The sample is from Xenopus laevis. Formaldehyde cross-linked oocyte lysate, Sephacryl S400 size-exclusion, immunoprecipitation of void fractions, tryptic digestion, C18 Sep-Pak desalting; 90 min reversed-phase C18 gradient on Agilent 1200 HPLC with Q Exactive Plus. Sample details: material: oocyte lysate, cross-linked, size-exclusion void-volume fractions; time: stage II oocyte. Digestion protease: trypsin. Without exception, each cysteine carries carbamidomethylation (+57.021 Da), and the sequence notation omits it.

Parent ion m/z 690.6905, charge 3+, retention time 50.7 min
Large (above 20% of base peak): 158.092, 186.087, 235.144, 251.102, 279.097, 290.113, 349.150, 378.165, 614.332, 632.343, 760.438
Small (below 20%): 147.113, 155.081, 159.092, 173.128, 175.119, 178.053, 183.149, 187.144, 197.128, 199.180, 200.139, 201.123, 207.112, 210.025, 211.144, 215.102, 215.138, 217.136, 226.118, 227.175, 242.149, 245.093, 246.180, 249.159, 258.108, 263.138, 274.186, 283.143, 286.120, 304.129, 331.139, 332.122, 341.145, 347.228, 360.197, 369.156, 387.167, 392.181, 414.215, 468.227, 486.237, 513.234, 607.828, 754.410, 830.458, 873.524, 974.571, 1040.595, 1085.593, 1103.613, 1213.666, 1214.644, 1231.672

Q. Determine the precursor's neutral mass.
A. 2069.050 Da, obtained as 3 × (m/z − 1.00728).

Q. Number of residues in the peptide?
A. It contains 18 residues.

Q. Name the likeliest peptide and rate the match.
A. NAYVDYIQETLKPGMTVK (99%)

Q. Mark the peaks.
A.
632.34  y6
158.09  a2
349.15  b3
378.17  int. YVD
235.14  int. YV-CO
186.09  b2
251.10  int. DY-CO
279.10  int. DY
760.44  y7
614.33  y6-H2O
974.57  y9
147.11  y1
1103.61  y10
242.15  int. IQ
187.14  int. TL-CO
263.14  int. YV
201.12  int. TV
1214.64  y11-NH3
173.13  int. TV-CO
392.18  int. DYI
332.12  b3-NH3
331.14  b3-H2O
387.17  int. PGMT
1231.67  y11
258.11  int. QE
486.24  int. PGMTV
155.08  int. PG
873.52  y8
286.12  int. PGM
246.18  y2
347.23  y3
215.14  int. TL
197.13  int. TL-H2O
1085.59  y10-H2O
215.10  int. VD
607.83  y11-NH3++
1213.67  y11-H2O
414.22  int. KPGM
754.41  y13++

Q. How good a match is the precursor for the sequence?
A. Error -0.3 ppm vs. calculated m/z 690.6907.